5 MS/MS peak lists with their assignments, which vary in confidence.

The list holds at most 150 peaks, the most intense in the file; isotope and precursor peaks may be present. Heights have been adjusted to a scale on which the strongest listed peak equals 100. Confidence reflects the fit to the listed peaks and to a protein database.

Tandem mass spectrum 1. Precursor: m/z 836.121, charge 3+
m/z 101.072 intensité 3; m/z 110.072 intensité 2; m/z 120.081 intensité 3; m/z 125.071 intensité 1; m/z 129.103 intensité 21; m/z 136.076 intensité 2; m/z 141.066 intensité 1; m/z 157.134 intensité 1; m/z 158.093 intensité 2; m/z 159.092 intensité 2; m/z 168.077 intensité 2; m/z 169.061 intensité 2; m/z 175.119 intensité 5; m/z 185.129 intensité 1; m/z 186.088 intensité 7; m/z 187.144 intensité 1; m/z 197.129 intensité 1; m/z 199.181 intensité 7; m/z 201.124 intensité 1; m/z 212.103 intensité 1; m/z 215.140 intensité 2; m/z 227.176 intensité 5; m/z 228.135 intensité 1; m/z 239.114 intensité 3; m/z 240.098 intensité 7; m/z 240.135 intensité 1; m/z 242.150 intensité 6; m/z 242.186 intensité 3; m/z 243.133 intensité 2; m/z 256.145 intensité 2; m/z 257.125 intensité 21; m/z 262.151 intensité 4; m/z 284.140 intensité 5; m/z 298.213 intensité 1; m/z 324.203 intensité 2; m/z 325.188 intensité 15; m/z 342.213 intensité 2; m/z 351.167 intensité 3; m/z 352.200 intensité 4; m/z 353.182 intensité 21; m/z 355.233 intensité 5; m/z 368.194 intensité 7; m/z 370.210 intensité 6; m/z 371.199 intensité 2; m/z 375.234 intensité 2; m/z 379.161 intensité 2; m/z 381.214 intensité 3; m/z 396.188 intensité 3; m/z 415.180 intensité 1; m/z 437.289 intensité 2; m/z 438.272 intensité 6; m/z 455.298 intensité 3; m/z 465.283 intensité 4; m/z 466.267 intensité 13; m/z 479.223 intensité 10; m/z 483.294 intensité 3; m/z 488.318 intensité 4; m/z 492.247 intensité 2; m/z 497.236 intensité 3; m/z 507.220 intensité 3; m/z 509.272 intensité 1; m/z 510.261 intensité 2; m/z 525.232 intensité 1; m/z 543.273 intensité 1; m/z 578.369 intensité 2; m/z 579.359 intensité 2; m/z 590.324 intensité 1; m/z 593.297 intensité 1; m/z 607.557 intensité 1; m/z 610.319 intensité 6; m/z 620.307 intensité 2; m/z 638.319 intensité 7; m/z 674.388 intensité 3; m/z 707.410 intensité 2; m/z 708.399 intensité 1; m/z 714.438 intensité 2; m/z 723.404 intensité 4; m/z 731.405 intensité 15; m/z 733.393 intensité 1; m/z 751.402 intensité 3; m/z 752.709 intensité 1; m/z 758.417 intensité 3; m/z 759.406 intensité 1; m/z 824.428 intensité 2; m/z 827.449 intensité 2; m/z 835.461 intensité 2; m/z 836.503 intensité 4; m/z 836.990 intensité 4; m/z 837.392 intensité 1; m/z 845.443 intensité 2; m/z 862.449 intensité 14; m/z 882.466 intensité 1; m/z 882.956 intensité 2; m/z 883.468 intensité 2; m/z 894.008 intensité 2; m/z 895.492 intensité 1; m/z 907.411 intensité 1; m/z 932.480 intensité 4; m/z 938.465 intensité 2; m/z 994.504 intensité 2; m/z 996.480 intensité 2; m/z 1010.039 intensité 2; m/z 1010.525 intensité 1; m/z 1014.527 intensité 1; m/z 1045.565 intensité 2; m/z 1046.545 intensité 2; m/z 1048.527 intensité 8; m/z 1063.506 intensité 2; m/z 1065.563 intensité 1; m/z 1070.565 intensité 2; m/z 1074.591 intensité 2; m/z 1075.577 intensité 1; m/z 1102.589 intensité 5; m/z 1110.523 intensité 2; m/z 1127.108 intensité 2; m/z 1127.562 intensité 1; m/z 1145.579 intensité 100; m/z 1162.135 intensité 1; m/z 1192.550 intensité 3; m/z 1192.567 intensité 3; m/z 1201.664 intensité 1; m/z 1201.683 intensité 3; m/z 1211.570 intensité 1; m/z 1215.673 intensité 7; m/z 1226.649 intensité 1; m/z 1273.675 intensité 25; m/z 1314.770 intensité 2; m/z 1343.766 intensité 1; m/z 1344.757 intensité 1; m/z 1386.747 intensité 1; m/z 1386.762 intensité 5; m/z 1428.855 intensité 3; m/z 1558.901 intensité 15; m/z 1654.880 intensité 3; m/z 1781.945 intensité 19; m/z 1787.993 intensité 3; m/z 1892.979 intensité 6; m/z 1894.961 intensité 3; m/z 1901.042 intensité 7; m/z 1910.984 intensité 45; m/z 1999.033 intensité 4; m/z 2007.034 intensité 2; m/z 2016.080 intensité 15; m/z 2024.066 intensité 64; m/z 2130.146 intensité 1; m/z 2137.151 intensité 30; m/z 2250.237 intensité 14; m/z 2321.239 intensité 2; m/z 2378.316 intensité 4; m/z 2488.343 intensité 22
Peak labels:
| m/z | ion |
|---|---|
| 175.119 | y(1) |
| 375.234 | y(3) |
| 488.318 | y(4) |
| 674.388 | y(6) |
| 731.405 | y(7) |
| 862.449 | y(8) |
| 1048.527 | y(9) |
| 1145.579 | y(10) |
| 1273.675 | y(11) |
| 1386.762 | y(12) |
| 827.449 | y(15)²⁺ |
| 1781.945 | y(16) |
| 1910.984 | y(17) |
| 2024.066 | y(18) |
| 2137.151 | y(19) |
| 2250.237 | y(20) |
| 2378.316 | y(22) |
| 186.088 | b(2) |
| 257.125 | b(3) |
| 370.210 | b(4) |
| 483.294 | b(5) |
| 1127.562 | y(10)-H2O |
| 882.466 | y(16)-H2O²⁺ |
| 882.956 | y(16)-NH3²⁺ |
| 1892.979 | y(17)-H2O |
| 2007.034 | y(18)-NH3 |
| 168.077 | b(2)-H2O |
| 169.061 | b(2)-NH3 |
| 239.114 | b(3)-H2O |
| 240.098 | b(3)-NH3 |
| 352.200 | b(4)-H2O |
| 353.182 | b(4)-NH3 |
| 465.283 | b(5)-H2O |
| 466.267 | b(5)-NH3 |
| 578.369 | b(6)-H2O |
| 707.410 | b(7)-H2O |
| 708.399 | b(7)-NH3 |
| 932.480 | b(9)-H2O |
| 1102.589 | b(11)-H2O |
| 1215.673 | b(12)-H2O |
| 1343.766 | b(13)-H2O |
| 101.072 | a(1) |
| 158.093 | a(2) |
| 342.213 | a(4) |
| 455.298 | a(5) |
| 157.134 | AL-CO internal |
| 185.129 | AL internal |
| 199.181 | LL-CO internal |
| 201.124 | IS internal |
| 215.140 | LE-CO internal |
| 227.176 | LL internal |
| 242.150 | GAL internal |
| 242.186 | IK internal |
| 243.133 | LE internal |
| 256.145 | PW-CO internal |
| 284.140 | PW internal |
| 298.213 | ALL internal |
| 355.233 | GALL internal |
| 381.214 | D(-18.01)GII internal |
| 396.188 | QD(-18.01)GI internal |
| 415.180 | PWM internal |
| 543.273 | KPWM internal |
| 159.092 | immonium W |
Sequences that fit:
1. QGALLLEQD(-18.01)GIIKPWMGGEISLR | very likely, 85%
2. another sequence or form | long shot, 15%
Mods: dehydration on D9

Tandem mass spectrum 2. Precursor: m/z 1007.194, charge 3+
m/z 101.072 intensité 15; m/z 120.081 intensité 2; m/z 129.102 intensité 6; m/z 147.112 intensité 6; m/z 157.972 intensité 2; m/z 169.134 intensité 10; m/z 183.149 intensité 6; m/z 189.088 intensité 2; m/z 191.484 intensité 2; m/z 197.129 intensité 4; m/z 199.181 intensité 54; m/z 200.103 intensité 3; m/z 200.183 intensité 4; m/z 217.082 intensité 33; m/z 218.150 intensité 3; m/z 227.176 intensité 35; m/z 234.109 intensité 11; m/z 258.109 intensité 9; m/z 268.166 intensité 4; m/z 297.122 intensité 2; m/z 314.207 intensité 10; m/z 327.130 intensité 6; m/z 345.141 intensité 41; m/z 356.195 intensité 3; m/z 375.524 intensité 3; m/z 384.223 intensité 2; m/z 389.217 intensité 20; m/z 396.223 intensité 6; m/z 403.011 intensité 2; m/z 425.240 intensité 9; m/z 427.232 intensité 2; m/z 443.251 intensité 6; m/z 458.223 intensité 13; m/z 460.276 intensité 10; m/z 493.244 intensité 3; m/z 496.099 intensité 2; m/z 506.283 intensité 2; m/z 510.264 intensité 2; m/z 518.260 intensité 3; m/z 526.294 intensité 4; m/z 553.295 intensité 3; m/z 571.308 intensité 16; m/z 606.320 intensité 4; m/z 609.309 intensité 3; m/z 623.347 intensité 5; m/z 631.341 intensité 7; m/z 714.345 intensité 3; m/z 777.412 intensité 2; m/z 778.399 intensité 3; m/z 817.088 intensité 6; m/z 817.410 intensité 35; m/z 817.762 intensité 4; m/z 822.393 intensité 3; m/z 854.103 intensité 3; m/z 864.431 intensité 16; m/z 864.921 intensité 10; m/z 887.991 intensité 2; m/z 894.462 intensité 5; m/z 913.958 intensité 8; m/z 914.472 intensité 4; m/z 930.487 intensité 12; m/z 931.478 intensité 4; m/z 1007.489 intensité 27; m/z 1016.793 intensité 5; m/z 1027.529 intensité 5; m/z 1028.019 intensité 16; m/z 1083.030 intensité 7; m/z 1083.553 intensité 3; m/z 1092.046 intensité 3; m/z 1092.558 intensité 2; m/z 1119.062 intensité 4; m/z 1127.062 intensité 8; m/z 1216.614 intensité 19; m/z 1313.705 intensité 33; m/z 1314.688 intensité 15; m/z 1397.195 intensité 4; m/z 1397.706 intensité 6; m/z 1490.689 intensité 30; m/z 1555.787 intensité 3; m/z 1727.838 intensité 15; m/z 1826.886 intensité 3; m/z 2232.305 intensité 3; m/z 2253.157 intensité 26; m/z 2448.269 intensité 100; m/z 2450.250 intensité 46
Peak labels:
| m/z | ion |
|---|---|
| 147.112 | y(1) |
| 218.150 | y(2) |
| 389.217 | y(4) |
| 518.260 | y(5) |
| 631.341 | y(6) |
| 817.410 | y(8) |
| 930.487 | y(9) |
| 1313.705 | y(12) |
| 1555.787 | y(14) |
| 778.399 | y(14)²⁺ |
| 1727.838 | y(16) |
| 864.431 | y(16)²⁺ |
| 913.958 | y(17)²⁺ |
| 1027.529 | y(19)²⁺ |
| 2253.157 | y(21) |
| 1127.062 | y(21)²⁺ |
| 1397.195 | y(26)²⁺ |
| 227.176 | b(2) |
| 314.207 | b(3) |
| 443.251 | b(4) |
| 571.308 | b(5) |
| 129.102 | y(1)-H2O |
| 1083.030 | y(20)-NH3²⁺ |
| 1216.614 | y(23)-NH3²⁺ |
| 425.240 | b(4)-H2O |
| 553.295 | b(5)-H2O |
| 199.181 | a(2) |
| 169.134 | PV-CO internal |
| 189.088 | SE-CO internal |
| 197.129 | PV internal |
| 200.103 | AQ internal |
| 217.082 | SE internal |
| 258.109 | EQ internal |
| 268.166 | PVA internal |
| 327.130 | SEQ-H2O internal |
| 345.141 | SEQ internal |
| 356.195 | QNL internal |
| 384.223 | PTK(+57.02) internal |
| 396.223 | QPVA internal |
| 427.232 | AQNL internal |
| 458.223 | ISEQ internal |
| 510.264 | PVAQN internal |
| 623.347 | PVAQNL internal |
| 101.072 | immonium Q |
| 200.183 | a(2) iso1 |
| 1397.706 | y(26)²⁺ iso1 |
Sequences that fit:
1. LISEQPVAQNLVGDNQPTK(+57.02)LGELEGNAK | likely, 70%
2. another sequence or form | long shot, 30%

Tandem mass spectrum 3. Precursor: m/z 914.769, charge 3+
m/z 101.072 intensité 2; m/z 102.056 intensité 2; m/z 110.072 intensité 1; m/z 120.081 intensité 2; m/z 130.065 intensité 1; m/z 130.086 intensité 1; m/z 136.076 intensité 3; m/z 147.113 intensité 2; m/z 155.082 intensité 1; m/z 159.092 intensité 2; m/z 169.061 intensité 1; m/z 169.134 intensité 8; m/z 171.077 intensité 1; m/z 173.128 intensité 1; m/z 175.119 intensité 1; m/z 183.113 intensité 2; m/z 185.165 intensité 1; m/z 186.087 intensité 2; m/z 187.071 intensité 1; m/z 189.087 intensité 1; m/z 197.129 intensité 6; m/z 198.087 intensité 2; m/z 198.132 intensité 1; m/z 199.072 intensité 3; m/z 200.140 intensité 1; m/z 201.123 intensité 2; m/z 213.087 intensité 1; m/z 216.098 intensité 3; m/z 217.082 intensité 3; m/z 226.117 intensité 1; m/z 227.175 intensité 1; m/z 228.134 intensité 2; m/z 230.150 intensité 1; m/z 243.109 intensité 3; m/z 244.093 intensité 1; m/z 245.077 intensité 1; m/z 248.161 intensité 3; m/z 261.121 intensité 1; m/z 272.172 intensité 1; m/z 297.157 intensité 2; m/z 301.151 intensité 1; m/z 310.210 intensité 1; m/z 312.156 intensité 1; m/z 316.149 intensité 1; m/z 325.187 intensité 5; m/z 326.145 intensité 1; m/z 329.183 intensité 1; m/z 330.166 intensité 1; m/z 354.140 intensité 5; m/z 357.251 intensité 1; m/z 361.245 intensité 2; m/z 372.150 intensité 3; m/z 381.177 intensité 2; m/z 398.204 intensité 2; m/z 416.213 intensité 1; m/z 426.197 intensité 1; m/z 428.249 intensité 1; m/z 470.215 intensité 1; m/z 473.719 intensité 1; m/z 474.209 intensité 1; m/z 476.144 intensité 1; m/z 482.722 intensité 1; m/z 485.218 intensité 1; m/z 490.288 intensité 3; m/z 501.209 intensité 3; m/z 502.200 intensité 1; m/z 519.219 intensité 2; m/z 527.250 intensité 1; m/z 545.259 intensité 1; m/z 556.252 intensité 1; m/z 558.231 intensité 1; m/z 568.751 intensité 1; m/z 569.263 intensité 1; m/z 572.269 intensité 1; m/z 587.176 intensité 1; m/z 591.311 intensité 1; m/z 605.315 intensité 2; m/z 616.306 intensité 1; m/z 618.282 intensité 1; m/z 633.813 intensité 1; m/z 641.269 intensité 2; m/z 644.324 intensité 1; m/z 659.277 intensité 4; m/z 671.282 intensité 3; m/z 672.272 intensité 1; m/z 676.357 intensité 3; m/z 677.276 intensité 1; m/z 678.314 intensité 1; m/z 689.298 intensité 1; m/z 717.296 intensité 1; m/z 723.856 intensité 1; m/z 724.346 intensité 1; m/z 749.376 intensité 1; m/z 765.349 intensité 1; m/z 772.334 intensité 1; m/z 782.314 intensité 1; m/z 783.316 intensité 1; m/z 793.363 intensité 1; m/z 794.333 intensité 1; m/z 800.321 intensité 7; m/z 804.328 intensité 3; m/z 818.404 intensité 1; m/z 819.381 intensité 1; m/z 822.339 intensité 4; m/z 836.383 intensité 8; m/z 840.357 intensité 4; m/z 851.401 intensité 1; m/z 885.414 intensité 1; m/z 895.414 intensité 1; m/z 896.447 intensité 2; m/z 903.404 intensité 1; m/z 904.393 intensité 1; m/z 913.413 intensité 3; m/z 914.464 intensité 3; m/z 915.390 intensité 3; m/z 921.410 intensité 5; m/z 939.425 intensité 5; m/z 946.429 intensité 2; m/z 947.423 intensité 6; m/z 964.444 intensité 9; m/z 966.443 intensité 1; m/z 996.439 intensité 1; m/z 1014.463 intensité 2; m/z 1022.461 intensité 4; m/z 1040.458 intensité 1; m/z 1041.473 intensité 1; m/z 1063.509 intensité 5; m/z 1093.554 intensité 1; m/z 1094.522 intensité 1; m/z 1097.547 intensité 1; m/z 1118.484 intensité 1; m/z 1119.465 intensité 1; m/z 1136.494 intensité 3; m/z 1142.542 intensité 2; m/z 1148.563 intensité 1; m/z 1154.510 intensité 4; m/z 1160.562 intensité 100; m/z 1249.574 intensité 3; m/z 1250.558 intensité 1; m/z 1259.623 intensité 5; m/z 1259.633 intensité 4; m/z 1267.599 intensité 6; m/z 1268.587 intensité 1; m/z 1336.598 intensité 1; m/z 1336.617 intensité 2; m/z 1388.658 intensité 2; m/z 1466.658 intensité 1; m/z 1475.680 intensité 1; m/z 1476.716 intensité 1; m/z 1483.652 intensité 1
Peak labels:
| m/z | ion |
|---|---|
| 147.113 | y(1) |
| 248.161 | y(2) |
| 361.245 | y(3) |
| 490.288 | y(4) |
| 605.315 | y(5) |
| 676.357 | y(6) |
| 836.383 | y(7) |
| 964.444 | y(8) |
| 482.722 | y(8)²⁺ |
| 1063.509 | y(9) |
| 1160.562 | y(10) |
| 1259.633 | y(11) |
| 1388.658 | y(12) |
| 187.071 | b(2) |
| 244.093 | b(3) |
| 372.150 | b(4) |
| 519.219 | b(5) |
| 840.357 | b(8) |
| 939.425 | b(9) |
| 1040.458 | b(10) |
| 1154.510 | b(11) |
| 1267.599 | b(12) |
| 130.086 | y(1)-NH3 |
| 230.150 | y(2)-H2O |
| 330.166 | y(6)-NH3²⁺ |
| 946.429 | y(8)-H2O |
| 947.423 | y(8)-NH3 |
| 473.719 | y(8)-H2O²⁺ |
| 474.209 | y(8)-NH3²⁺ |
| 1142.542 | y(10)-H2O |
| 572.269 | y(10)-NH3²⁺ |
| 169.061 | b(2)-H2O |
| 354.140 | b(4)-H2O |
| 501.209 | b(5)-H2O |
| 502.200 | b(5)-NH3 |
| 558.231 | b(6)-H2O |
| 659.277 | b(7)-H2O |
| 822.339 | b(8)-H2O |
| 921.410 | b(9)-H2O |
| 1022.461 | b(10)-H2O |
| 1136.494 | b(11)-H2O |
| 1249.574 | b(12)-H2O |
| 1250.558 | b(12)-NH3 |
| 1336.617 | b(13)-H2O |
| 1466.658 | b(14)-NH3 |
| 102.056 | a(1) |
| 216.098 | a(3) |
| 169.134 | VP-CO internal |
| 173.128 | VT-CO internal |
| 183.113 | VT-H2O internal |
| 186.087 | GQ internal |
| 189.087 | SE-CO internal |
| 197.129 | VP internal |
| 199.072 | SE-H2O internal |
| 200.140 | NL-CO internal |
| 201.123 | VT internal |
| 217.082 | SE internal |
| 228.134 | NL internal |
| 243.109 | GGQ internal |
| 245.077 | DE internal |
| 316.149 | SEV internal |
| 325.187 | PVQ internal |
| 329.183 | TNL internal |
| 416.213 | TNLS internal |
| 428.249 | VTNL internal |
| 476.144 | C(+57.02)ADE internal |
| 485.218 | PVQC(+57.02) internal |
| 556.252 | PVQC(+57.02)A internal |
| 671.282 | PVQC(+57.02)AD internal |
| 101.072 | immonium Q |
| 120.081 | immonium F |
| 136.076 | immonium Y |
| 198.132 | VP internal iso1 |
Sequences that fit:
1. Q(+0.98)GGQFGTYVTNLSEVPVQC(+57.02)ADEITK | toss-up, 50%
2. QGGQ(+0.98)FGTYVTNLSEVPVQC(+57.02)ADEITK | toss-up, 45%

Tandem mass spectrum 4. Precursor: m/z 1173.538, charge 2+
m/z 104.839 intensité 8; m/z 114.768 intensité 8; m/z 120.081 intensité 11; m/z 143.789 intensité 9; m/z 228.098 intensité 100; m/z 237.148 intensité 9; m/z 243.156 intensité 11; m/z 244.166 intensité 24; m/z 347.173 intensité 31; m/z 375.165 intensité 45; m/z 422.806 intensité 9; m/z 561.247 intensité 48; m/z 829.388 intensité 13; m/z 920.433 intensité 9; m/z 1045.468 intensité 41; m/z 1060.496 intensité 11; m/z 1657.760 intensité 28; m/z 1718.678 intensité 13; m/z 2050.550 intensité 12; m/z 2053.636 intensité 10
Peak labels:
| m/z | ion |
|---|---|
| 244.166 | y(2) |
| 1060.496 | y(9) |
| 1657.760 | y(14) |
| 829.388 | y(14)²⁺ |
| 228.098 | b(2) |
| 375.165 | b(3) |
| 561.247 | b(4) |
| 347.173 | a(3) |
| 120.081 | immonium F |
Sequences that fit:
1. (+27.99)-QAFWQPLC(+57.02)QVSEELDDQPK | toss-up, 40%
2. another sequence or form | toss-up, 60%

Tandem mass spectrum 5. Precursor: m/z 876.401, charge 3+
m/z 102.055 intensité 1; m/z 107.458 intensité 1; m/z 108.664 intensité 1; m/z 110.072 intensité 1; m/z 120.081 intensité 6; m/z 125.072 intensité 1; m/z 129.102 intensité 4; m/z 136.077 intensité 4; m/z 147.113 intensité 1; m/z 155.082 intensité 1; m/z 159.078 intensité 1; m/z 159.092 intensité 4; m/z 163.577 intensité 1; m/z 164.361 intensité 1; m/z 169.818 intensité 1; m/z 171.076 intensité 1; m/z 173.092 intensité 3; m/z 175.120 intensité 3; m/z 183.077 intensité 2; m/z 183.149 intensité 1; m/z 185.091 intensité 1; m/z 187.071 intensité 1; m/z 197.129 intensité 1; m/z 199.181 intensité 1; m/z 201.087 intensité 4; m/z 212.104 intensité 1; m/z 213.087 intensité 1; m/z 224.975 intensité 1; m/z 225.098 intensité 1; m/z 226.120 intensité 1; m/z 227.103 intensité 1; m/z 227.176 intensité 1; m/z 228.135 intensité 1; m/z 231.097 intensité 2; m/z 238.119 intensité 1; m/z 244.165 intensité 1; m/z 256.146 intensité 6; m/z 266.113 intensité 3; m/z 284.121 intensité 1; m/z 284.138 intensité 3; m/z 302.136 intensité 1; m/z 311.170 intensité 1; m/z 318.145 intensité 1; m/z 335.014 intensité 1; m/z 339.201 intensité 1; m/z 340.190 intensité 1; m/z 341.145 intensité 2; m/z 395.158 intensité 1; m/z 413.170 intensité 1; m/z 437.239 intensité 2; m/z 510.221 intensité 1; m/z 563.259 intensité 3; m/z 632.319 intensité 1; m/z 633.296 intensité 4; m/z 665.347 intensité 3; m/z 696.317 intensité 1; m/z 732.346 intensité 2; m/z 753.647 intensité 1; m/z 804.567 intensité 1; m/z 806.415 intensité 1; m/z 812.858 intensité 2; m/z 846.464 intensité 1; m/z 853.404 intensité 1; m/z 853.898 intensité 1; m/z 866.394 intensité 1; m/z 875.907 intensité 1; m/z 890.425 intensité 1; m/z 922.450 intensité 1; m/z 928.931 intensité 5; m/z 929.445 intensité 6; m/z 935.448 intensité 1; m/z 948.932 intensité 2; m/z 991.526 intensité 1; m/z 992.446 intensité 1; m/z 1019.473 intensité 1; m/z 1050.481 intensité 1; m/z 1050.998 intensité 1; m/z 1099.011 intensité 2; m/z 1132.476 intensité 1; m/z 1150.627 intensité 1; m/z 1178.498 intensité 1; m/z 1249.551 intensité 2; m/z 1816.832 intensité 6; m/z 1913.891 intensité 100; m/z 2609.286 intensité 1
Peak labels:
| m/z | ion |
|---|---|
| 175.120 | y(1) |
| 563.259 | y(4) |
| 992.446 | y(7) |
| 1178.498 | y(9) |
| 1249.551 | y(10) |
| 1816.832 | y(15) |
| 1913.891 | y(16) |
| 1050.481 | y(17)²⁺ |
| 1099.011 | y(18)²⁺ |
| 201.087 | b(2) |
| 302.136 | b(3) |
| 395.158 | y(6)-H2O²⁺ |
| 948.932 | y(16)-NH3²⁺ |
| 183.077 | b(2)-H2O |
| 284.121 | b(3)-H2O |
| 413.170 | b(4)-H2O |
| 510.221 | b(5)-H2O |
| 102.055 | a(1) |
| 173.092 | a(2) |
| 159.078 | DA-CO internal |
| 187.071 | DA internal |
| 199.181 | LL-CO internal |
| 213.087 | TE-H2O internal |
| 227.103 | EP internal |
| 227.176 | LL internal |
| 231.097 | TE internal |
| 256.146 | PW-CO internal |
| 284.138 | PW internal |
| 437.239 | PPEL internal |
| 665.347 | PPELLD internal |
| 159.092 | immonium W |
Sequences that fit:
1. EATEPWPPELLDAADK(+57.02)EDQMER | long shot, 35%
2. another sequence or form | likely, 65%

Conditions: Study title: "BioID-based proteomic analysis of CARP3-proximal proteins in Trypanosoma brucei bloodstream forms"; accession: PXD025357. Sample source (organism): Trypanosoma brucei. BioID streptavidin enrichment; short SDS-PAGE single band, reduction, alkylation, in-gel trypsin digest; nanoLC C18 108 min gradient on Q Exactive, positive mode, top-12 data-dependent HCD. Proteins were cut into peptides with trypsin. Recorded on Q Exactive. Charge deconvolution was applied to those fragments whose charge was readable.